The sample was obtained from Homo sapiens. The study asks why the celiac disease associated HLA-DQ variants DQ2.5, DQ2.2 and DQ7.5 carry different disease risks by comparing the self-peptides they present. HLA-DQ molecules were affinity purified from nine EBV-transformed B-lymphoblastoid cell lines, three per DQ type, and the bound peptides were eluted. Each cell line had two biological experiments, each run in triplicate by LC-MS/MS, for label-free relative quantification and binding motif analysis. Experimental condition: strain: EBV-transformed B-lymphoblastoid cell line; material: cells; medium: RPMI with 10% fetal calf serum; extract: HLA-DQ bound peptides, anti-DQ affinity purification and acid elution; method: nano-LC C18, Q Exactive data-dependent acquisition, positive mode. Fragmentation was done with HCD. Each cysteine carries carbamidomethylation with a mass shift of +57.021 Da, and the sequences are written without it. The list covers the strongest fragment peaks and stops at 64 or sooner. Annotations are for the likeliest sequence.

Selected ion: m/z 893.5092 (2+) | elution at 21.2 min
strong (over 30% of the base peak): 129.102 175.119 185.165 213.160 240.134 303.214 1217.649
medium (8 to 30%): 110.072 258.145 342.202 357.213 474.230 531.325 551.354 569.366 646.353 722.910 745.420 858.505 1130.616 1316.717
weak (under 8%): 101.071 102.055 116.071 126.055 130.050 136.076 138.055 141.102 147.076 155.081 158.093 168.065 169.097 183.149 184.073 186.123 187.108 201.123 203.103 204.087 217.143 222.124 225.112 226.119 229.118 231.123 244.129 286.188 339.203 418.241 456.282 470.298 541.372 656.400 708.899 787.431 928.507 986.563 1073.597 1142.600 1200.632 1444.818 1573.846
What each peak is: 101.071: immonium Q | 102.055: immonium E | 158.093: y1-17 | 169.097: internal VS-18 | 175.119: y1 | 185.165: a2 | 187.108: internal VS | 201.123: internal VE-28 | 213.160: b2 | 229.118: internal VE | 240.134: internal EK-18 | 244.129: internal DK | 258.145: internal EK | 286.188: y2-17 | 303.214: y2 | 339.203: internal VEK-18 | 342.202: b3 | 357.213: internal VEK | 418.241: y3 | 456.282: internal VEKV | 470.298: b4 | 531.325: y4 | 541.372: a5 | 551.354: b5-18 | 569.366: b5 | 646.353: y5 | 656.400: b6 | 722.910: y13^2+ | 745.420: y6 | 787.431: y14^2+ | 858.505: y7 | 928.507: b9 | 986.563: y8 | 1073.597: y9 | 1130.616: y10 | 1200.632: y11-17 | 1217.649: y11 | 1316.717: y12 | 1444.818: y13 | 1573.846: y14
Proposed sequence: IVEKVSGSQIVDIDKR, 0.99
Formula: C77H136N22O26; Monoisotopic mass: 1784.9996 Da; Intensity explained: 78%; Source protein: Gamma-aminobutyric acid receptor-associated protein-like 2 (GABARAPL2, P60520); Location: 32-47; Observed mass: 1785.004 Da